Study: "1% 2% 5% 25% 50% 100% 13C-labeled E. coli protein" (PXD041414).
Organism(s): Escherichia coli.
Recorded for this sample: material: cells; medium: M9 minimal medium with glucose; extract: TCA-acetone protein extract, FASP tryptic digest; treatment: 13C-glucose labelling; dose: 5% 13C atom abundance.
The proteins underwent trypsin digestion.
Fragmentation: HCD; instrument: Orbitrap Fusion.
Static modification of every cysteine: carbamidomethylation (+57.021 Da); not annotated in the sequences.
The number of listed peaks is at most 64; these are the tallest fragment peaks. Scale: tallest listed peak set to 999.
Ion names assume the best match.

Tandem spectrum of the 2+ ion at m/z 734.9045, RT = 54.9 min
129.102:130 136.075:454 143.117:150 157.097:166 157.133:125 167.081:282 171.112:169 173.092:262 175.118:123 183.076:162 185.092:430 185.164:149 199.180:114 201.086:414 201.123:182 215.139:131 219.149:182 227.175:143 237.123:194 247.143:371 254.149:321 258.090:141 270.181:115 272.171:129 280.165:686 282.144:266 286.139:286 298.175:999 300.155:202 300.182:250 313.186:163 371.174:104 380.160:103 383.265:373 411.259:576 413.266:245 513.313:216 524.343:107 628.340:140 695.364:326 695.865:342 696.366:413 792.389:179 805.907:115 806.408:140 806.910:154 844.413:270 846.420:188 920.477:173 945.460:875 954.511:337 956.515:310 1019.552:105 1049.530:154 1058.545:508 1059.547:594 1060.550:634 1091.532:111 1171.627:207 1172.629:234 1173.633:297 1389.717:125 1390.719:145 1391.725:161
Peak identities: a2 157.097, b2-H2O 167.081, y1 175.118, b2 185.092, a3 270.181, y2 272.171, b3-H2O 280.165, b3 298.175, a4 383.265, b4 411.259, y4 513.313, b5 524.343, y5 628.340, y7 844.413, y8 945.460, y9 1058.545, y9 13C 1059.547, y9 13C2 1060.550, y10 1171.627, y10 13C 1172.629, y10 13C2 1173.633
Best candidate: PSLLITTDDQLPR (prob. 99%)
PTMs: none | Formula: C64H109N17O22 | Precursor mass error: +0.8 ppm | Matched intensity: 47% | Bonds covered: 9 of 12 | Precursor neutral mass: 1467.794 Da | Residues the ladder does not order: P1-S2, T7-D8, Q10-L11